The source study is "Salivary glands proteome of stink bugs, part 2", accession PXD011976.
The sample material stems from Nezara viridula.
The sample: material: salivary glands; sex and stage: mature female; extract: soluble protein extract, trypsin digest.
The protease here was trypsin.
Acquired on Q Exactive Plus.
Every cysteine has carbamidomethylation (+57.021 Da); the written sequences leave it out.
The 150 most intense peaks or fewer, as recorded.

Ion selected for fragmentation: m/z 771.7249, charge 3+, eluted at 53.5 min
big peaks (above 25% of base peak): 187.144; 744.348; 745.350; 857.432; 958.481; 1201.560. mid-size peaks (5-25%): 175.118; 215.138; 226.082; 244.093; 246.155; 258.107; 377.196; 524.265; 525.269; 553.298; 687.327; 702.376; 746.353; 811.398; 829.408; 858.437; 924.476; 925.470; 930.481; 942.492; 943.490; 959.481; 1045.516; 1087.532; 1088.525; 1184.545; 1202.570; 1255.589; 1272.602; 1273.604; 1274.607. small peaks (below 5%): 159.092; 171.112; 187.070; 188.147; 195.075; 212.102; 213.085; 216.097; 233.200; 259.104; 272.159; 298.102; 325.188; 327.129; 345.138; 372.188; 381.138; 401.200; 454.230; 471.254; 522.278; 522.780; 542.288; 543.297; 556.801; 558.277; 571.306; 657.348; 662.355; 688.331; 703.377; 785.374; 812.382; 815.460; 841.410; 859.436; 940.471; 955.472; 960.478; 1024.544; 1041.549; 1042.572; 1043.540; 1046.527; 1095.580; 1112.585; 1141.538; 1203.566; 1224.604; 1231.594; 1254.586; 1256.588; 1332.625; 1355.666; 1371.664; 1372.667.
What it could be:
1. TIGEAVNSGLVANETLGYFMAR, 0.99
Modified residues: none; Chemical formula: C101H161N27O33S; Error: +2.5 ppm; Bond coverage: 17 of 21; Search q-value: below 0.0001; Source protein: Glycine--tRNA ligase (NEZAVI_LOCUS5821, A0A9P0H530); Position in protein: 388-409; Organism: Nezara viridula; Stretches of unproven order: T1-I2, A5-V6, N7-G9
Fragment ions: 175.118 y(1) +R, 246.155 y(2) +A, 377.196 y(3) +M, 524.265 y(4) +F, 687.327 y(5) +Y, 744.348 y(6) +G, 857.432 y(7) +L, 958.481 y(8) +T, 1087.532 y(9) +E, 1201.560 y(10) +N, 1272.602 y(11) +A, 1371.664 y(12) +V, 215.138 b(2) +TI, 272.159 b(3) +G, 401.200 b(4) +E, 571.306 b(6) +AV, 829.408 b(9) +NSG, 942.492 b(10) +L, 1041.549 b(11) +V, 1112.585 b(12) +A, 1355.666 b(14) +NE, 940.471 y(8)-H2O, 1184.545 y(10)-NH3, 1254.586 y(11)-H2O, 1255.589 y(11)-NH3, 454.230 b(5)-H2O, 553.298 b(6)-H2O, 811.398 b(9)-H2O, 812.382 b(9)-NH3, 924.476 b(10)-H2O, 1024.544 b(11)-NH3, 1095.580 b(12)-NH3, 187.144 a(2), 171.112 internal-IG, 187.070 internal-GE, 216.097 internal-NE-CO, 226.082 internal-NE-H2O, 244.093 internal-NE, 258.107 internal-GEA, 259.104 internal-NSG, 327.129 internal-NET-H2O, 345.138 internal-NET, 372.188 internal-AVNS, 188.147 a(2) iso1, 525.269 y(4) iso1, 688.331 y(5) iso1, 745.350 y(6) iso1, 746.353 y(6) iso2, 858.437 y(7) iso1, 859.436 y(7) iso2, 943.490 b(10) iso1, 959.481 y(8) iso1, 960.478 y(8) iso2, 1202.570 y(10) iso1, 1203.566 y(10) iso2, 1256.588 y(11)-NH3 iso1, 1273.604 y(11) iso1, 1274.607 y(11) iso2, 1372.667 y(12) iso1
Further peaks fit a co-eluting peptide: ETVVEVPNITWDDIGGLDNVK (3+), giving 558.277 b(5), 657.348 b(6), 702.376 y(7), 815.460 y(8), 930.481 y(9), 1045.516 y(10), 1231.594 y(11)